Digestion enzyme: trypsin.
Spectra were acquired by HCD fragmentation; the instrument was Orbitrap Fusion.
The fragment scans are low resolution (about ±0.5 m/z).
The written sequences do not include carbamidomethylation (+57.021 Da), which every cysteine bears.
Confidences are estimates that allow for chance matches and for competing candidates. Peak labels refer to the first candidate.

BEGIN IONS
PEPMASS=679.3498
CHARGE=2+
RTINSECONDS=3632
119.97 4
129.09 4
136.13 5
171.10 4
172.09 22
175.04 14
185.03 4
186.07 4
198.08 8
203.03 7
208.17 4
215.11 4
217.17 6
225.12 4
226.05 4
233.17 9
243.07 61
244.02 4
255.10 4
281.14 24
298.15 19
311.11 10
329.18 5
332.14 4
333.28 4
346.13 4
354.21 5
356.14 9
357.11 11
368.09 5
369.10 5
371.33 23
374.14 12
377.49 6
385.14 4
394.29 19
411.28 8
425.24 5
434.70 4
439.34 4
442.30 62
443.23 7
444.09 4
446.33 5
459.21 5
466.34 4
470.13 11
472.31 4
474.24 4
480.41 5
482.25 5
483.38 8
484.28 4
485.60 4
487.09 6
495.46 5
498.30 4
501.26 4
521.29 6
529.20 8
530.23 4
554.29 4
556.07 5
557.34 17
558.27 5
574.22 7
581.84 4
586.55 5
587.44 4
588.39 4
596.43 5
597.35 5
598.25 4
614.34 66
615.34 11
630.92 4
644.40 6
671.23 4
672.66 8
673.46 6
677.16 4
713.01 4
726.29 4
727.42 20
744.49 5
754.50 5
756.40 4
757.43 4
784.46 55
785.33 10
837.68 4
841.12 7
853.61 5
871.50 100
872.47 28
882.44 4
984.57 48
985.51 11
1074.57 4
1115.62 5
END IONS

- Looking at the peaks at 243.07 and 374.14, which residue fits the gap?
  Spacing 131.07 -> methionine (M), residue mass 131.04.

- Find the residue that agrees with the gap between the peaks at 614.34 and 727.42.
  Here the gap is 113.08, a match for leucine or isoleucine (L/I) with its residue mass of 113.08.

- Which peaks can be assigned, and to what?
  871.50: y9 | 614.34: y6 | 442.30: y4 | 243.07: b3 | 784.46: y8 | 984.57: y10 | 872.47: y9 iso1 | 371.33: y3 | 172.09: b2 | 727.42: y7 | 557.34: y5 | 175.04: y1 | 374.14: b4 | 470.13: b5-NH3 | 357.11: b4-NH3 | 615.34: y6 iso1 | 985.51: y10 iso1 | 785.33: y8 iso1 | 356.14: b4-H2O | 443.23: y4 iso1 | 574.22: b6 | 459.21: a5 | 1115.62: y11 | 597.35: y6-NH3 | 744.49: b8 | 425.24: y4-NH3 | 354.21: y3-NH3 | 346.13: a4 | 215.11: a3 | 226.05: b3-NH3 | 726.29: b8-H2O | 225.12: b3-H2O

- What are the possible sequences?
  #1 GNAMLSGLGDAPVR	99%